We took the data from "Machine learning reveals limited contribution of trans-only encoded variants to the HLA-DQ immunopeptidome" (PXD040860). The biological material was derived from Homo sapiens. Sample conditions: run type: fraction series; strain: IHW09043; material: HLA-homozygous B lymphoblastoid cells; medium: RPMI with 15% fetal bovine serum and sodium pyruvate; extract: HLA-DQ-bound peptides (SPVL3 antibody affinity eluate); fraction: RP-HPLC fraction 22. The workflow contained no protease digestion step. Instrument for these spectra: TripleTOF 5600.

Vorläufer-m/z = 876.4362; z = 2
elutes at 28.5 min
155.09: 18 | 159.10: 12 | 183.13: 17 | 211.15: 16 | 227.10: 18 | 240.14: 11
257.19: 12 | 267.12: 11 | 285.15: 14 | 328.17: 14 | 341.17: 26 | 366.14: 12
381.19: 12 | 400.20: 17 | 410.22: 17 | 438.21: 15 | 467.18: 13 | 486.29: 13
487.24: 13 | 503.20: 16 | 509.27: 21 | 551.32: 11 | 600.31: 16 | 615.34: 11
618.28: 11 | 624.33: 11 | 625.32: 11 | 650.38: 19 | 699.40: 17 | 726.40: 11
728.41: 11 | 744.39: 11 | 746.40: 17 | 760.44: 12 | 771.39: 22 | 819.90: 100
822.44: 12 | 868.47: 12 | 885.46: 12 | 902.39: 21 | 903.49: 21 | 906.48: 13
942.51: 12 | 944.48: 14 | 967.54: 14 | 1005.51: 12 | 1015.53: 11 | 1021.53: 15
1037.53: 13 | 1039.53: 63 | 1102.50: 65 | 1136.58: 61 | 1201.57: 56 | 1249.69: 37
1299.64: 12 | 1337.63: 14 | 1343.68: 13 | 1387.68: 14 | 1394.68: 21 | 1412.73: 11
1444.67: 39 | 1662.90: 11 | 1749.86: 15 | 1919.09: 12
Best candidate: LPPGWVSLGRADPEEE
Probability correct: 90%
Other contenders: none found
Calculated mass: 1750.8526 Da; Error: +3.0 ppm; Intensity explained: 33%; Cleavages seen: 7 of 15; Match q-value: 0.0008; Species: Homo sapiens; Observed mass: 1750.858 Da; Residues whose order the peaks leave open: G4-W5, S7-L8, G9-D12, P13-E16
Fragment matches:
503.20: y4+
902.39: y8+
1102.50: y10+
1201.57: y11+
1444.67: y13+
819.90: y15++
211.15: b2+
650.38: b6+
1249.69: b12+
400.20: int. GRAD
438.21: int. PPGW